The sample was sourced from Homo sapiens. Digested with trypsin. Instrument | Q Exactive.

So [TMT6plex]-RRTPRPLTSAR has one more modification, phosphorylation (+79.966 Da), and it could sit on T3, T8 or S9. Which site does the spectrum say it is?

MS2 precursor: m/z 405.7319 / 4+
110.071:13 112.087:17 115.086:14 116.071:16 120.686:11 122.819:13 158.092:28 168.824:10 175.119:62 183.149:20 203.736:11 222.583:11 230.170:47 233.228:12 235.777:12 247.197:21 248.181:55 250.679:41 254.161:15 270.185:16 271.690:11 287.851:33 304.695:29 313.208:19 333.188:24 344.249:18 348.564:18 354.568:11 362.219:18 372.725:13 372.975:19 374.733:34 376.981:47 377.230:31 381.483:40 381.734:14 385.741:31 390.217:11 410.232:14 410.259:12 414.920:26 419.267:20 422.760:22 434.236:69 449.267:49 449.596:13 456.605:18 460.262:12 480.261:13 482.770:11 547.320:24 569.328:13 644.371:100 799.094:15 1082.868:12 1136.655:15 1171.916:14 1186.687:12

The modification must be on T3, not on T8, to fit y4 at 434.236, y8^2 at 449.267 and y5 at 547.320. Compatible with y4 at 434.236, y8^2 at 449.267 and y6 at 644.371: T3. Not compatible: S9. The modification resides on T3; written in full, [TMT6plex]-RRT[Phospho]PRPLTSAR.

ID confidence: confident
Assigned peaks: 112.087: imm(R-NH3), 158.092: y1-NH3, 175.119: y1, 230.170: tag ion, 271.690: b2^2, 313.208: b3-H3PO4^2, 333.188: y3, 434.236: y4, 449.267: y8^2, 480.261: b5-NH3^2, 547.320: y5, 644.371: y6, 1136.655: y10-H3PO4, 1186.687: b7